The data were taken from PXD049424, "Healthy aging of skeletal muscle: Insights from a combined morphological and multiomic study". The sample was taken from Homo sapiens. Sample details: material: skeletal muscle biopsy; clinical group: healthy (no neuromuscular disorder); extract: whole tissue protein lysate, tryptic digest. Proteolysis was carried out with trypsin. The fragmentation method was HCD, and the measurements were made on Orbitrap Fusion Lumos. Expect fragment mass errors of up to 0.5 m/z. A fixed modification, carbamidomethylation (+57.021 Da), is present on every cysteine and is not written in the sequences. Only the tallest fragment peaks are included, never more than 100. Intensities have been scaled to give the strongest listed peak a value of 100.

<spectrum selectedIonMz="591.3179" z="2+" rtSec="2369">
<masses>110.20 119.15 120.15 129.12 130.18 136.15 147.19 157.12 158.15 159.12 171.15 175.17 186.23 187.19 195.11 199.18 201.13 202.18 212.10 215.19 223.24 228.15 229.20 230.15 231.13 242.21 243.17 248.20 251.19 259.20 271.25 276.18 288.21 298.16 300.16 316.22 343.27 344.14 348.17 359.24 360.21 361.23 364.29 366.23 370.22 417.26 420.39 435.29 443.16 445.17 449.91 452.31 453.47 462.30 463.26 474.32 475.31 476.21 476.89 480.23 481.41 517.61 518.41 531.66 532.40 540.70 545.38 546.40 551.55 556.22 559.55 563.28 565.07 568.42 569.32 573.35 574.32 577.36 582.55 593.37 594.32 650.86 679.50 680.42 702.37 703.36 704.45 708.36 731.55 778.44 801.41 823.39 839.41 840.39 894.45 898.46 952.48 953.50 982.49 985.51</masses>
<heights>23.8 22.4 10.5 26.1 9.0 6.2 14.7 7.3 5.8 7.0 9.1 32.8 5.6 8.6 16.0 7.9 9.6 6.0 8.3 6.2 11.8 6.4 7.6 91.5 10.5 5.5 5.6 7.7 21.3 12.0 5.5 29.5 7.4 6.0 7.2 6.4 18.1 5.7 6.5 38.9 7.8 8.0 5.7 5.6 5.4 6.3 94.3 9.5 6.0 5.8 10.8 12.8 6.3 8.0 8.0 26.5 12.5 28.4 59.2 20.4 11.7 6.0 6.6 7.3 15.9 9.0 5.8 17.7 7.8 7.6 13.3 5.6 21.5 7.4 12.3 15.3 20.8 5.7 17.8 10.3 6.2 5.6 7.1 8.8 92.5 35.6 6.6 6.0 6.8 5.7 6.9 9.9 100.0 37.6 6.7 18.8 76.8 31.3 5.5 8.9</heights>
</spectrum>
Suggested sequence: TQIHLDDALR, 35%; else TQLHLDDALR, 30%; else TQLHLDDAIR, 30%
The sequence fits with Ile and with Leu.
Annotation under the best match: {"839.41": "y7", "420.39": "y7^2+", "702.37": "y6", "230.15": "b2", "952.48": "y8", "476.89": "y8^2+", "359.24": "y3", "840.39": "y7 13C", "703.36": "y6 13C", "175.17": "y1", "953.50": "y8 13C", "474.32": "y4", "110.20": "immonium H", "480.23": "b4", "343.27": "b3", "582.55": "precursor-H2O^2+", "452.31": "a4", "593.37": "b5", "823.39": "b7", "680.42": "a6", "212.10": "b2-H2O", "462.30": "b4-H2O", "360.21": "y3 13C", "288.21": "y2", "157.12": "y1-H2O", "894.45": "b8", "708.36": "b6", "271.25": "y2-NH3"}